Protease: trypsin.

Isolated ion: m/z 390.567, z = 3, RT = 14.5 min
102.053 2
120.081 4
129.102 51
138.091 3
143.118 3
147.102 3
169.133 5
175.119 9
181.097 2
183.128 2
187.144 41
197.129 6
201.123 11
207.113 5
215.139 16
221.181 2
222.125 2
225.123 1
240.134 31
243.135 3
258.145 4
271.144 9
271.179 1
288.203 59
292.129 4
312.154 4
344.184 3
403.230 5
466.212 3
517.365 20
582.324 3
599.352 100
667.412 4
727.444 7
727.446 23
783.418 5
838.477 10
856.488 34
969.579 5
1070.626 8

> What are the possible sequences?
{"VTIEKPVDLR": "99%"}

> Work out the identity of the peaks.
102.05  E immonium
169.13  internal PV-CO
175.12  y1
187.14  internal TI-CO
197.13  internal PV
201.12  b2
215.14  internal TI
225.12  internal IE-H2O
240.13  internal EK-H2O
243.14  internal IE
258.15  internal EK
271.18  y2-NH3
288.20  y2
312.15  internal PVD
344.18  internal TIE
403.23  y3
582.32  y5-NH3
599.35  y5
727.45  y6
838.48  y7-H2O
856.49  y7
969.58  y8
1070.63  y9

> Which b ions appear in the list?
b2.

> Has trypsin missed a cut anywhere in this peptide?
The peptide contains none.

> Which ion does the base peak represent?
Ion y5 is the peak at m/z 599.352: the last 5 residues (PVDLR), charge 1+.